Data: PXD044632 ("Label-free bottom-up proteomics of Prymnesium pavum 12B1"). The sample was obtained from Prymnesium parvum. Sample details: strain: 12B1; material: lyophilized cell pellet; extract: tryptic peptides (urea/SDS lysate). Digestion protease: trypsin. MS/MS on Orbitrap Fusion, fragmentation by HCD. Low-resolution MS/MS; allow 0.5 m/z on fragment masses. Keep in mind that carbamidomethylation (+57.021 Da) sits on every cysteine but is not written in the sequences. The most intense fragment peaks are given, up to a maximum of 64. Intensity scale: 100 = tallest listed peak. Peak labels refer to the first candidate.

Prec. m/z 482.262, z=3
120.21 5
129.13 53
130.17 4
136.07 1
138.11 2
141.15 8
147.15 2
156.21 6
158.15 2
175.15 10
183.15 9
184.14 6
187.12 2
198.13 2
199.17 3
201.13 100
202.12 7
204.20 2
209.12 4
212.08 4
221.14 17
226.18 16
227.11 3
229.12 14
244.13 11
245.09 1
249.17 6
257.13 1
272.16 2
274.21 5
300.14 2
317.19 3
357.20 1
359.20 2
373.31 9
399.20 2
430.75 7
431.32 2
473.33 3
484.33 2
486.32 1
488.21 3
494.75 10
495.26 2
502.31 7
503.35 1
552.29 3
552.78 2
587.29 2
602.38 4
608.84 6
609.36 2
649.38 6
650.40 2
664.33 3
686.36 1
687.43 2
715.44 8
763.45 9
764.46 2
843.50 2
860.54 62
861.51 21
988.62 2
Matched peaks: y1 175.15, y2 274.21, y3 373.31, y4 502.31, y5 649.38, y6 763.45, y7 860.54, y7++ 430.75, y8 988.62, y8++ 494.75, y9++ 552.29, y10++ 608.84, b2 229.12, y7-NH3 843.50, a2 201.13, immonium F 120.21, y4 M+1 503.35, y5 M+1 650.40, y6 M+1 764.46, y7 M+1 861.51
Match: DLLDKPNFEVVR, 99%
Elemental formula: C65H105N17O20; Monoisotopic mass: 1443.7722 Da; Explained intensity: 56%; Bond coverage: 10 of 11; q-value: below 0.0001; Protein match: NAD-dependent epimerase/dehydratase domain-containing protein (AB1Y20_006443, A0AB34J0P3); Taxon: Prymnesium parvum; Order not fixed by the main ion series: D1-L2